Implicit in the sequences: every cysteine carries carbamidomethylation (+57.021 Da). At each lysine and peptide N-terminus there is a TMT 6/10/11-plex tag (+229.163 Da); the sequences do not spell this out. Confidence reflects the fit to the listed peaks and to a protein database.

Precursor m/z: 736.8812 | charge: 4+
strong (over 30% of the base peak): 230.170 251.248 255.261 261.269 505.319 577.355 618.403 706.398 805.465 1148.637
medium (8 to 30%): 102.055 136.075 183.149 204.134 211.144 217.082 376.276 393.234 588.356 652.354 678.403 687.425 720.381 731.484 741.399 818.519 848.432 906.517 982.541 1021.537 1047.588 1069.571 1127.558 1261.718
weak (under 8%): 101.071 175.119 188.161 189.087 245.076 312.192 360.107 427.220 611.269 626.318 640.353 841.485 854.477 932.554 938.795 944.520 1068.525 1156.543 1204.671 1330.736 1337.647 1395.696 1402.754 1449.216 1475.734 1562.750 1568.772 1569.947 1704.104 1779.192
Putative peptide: YLAEVTDEDGAEGKQEVM(ox)EK
Posterior probability: 0.90
Mass error: -1.2 ppm
Intensity explained: 42%
Backbone bonds with an ion: 9 of 19
Observed mass: 2943.496 Da
Order not fixed by the main ion series: L2-A3, E8-V17
Peak annotations:
101.071	imm Q
102.055	imm E
136.075	imm Y
230.170	whole tag
360.107	int. DED
376.276	y1
393.234	b1
505.319	y2
577.355	b3
588.356	y3-CH4SO
652.354	y3
678.403	a4
687.425	y4-CH4SO
706.398	b4
805.465	b5
906.517	b6
944.520	y6-CH4SO
1021.537	b7

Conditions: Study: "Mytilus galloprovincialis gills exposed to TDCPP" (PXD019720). Taxonomy: Mytilus galloprovincialis. Conditions of this sample: run type: fraction series; material: gills; mixed conditions: control, solvent control (acetone) and TDCPP 10 µg/L at 7 and 28 days; extract: high pH reversed-phase peptide fraction; fraction: fraction 3. Digestion was done with trypsin. Acquired on LTQ Orbitrap Elite.